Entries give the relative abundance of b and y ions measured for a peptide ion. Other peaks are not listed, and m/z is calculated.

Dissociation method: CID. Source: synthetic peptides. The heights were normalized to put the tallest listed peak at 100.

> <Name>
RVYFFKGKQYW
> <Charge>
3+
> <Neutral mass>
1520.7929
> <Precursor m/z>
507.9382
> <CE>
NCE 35
205.097|14 [y1+]
256.177|1 [b2+]
368.160|8 [y2+]
405.219|9 [y6++]
419.240|7 [b3+]
421.240|2 [b6++]
449.750|4 [b7++]
478.753|4 [y7++]
496.219|11 [y3+]
513.798|4 [b8++]
552.287|2 [y8++]
566.309|27 [b4+]
577.827|15 [b9++]
624.314|3 [y4+]
633.819|4 [y9++]
659.359|100 [b10++]
681.336|31 [y5+]
683.353|5 [y10++]
713.377|35 [b5+]
809.430|9 [y6+]
841.472|3 [b6+]

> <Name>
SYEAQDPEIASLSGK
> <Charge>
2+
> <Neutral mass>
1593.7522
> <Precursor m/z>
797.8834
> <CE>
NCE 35
251.103|8 [b2+]
291.166|8 [y3+]
380.145|14 [b3+]
404.250|5 [y4+]
451.182|16 [b4+]
491.282|18 [y5+]
562.320|30 [y6+]
572.796|2 [y11++]
579.241|13 [b5+]
608.314|3 [y12++]
672.836|20 [y13++]
675.404|8 [y7+]
694.268|38 [b6+]
754.367|1 [y14++]
804.446|1 [y8+]
901.499|100 [y9+]
920.363|3 [b8+]
1016.526|84 [y10+]
1033.447|14 [b9+]
1104.484|12 [b10+]
1144.584|33 [y11+]
1191.516|3 [b11+]
1215.622|30 [y12+]
1304.600|7 [b12+]
1344.664|6 [y13+]
1391.633|3 [b13+]

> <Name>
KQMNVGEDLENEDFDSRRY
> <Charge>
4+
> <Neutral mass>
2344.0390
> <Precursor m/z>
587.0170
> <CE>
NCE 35
182.081|4 [y1+]
291.161|5 [y4++]
301.160|6 [b5++]
329.671|9 [b6++]
388.201|4 [b3+]
394.192|6 [b7++]
401.179|3 [y9+++]
422.209|3 [y6++]
444.193|4 [y10+++]
451.705|10 [b8++]
479.723|4 [y7++]
481.888|22 [y11+++]
494.283|27 [y3+]
502.244|13 [b4+]
508.247|31 [b9++]
520.230|25 [y12+++]
544.244|12 [y8++]
563.245|12 [y13+++]
572.769|12 [b10++]
601.313|93 [b5+]
615.275|5 [y15+++]
629.790|3 [b11++]
653.289|3 [y16+++]
658.334|16 [b6+]
665.787|100 [y10++]
694.312|3 [b12++]
696.342|3 [y5+]
696.969|4 [y17+++]
722.329|25 [y11++]
739.655|3 [y18+++]
751.825|2 [b13++]
779.842|91 [y12++]
787.377|10 [b7+]
843.411|1 [y6+]
844.363|35 [y13++]
872.874|41 [y14++]
882.873|3 [b15++]
902.404|13 [b8+]
1015.488|2 [b9+]

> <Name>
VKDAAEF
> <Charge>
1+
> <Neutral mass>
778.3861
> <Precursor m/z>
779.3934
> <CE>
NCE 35
228.171|3 [b2+]
295.129|2 [y2+]
343.198|18 [b3+]
414.235|20 [b4+]
437.203|2 [y4+]
485.272|26 [b5+]
552.230|4 [y5+]
614.314|100 [b6+]
680.325|6 [y6+]

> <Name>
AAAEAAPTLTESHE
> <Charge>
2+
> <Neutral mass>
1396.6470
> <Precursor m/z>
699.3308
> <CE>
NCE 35
214.119|1 [b3+]
285.119|2 [y2+]
343.161|8 [b4+]
372.151|1 [y3+]
414.198|13 [b5+]
457.217|5 [y8++]
485.235|39 [b6+]
501.194|4 [y4+]
582.288|1 [b7+]
592.775|3 [y11++]
602.242|7 [y5+]
625.804|2 [b13++]
628.294|7 [y12++]
683.336|2 [b8+]
715.326|2 [y6+]
796.420|4 [b9+]
816.373|2 [y7+]
897.468|2 [b10+]
913.426|100 [y8+]
984.463|30 [y9+]
1055.500|16 [y10+]
1184.543|3 [y11+]

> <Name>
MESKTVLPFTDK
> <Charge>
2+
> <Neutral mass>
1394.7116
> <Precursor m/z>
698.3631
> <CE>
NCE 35
261.090|9 [b2+]
262.140|5 [y2+]
338.670|2 [b6++]
348.122|8 [b3+]
363.187|7 [y3+]
460.758|2 [y8++]
476.217|13 [b4+]
510.256|5 [y4+]
517.273|2 [b9++]
524.805|5 [y9++]
567.797|4 [b10++]
568.322|93 [y10++]
577.265|17 [b5+]
607.309|82 [y5+]
625.310|1 [b11++]
632.843|9 [y11++]
676.333|28 [b6+]
720.393|44 [y6+]
789.417|48 [b7+]
819.461|40 [y7+]
886.470|2 [b8+]
920.509|100 [y8+]
1033.539|5 [b9+]
1048.604|9 [y9+]
1134.586|5 [b10+]
1135.636|25 [y10+]
1249.613|14 [b11+]
1264.678|3 [y11+]

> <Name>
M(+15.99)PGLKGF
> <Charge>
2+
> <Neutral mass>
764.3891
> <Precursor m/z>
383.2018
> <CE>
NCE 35
166.086|7 [y1+]
223.108|10 [y2+]
245.095|15 [b2+]
300.662|2 [b6++]
302.117|2 [b3+]
309.684|6 [y6++]
351.203|100 [y3+]
415.201|3 [b4+]
464.287|4 [y4+]
521.308|30 [y5+]
543.296|3 [b5+]
600.317|4 [b6+]
618.361|12 [y6+]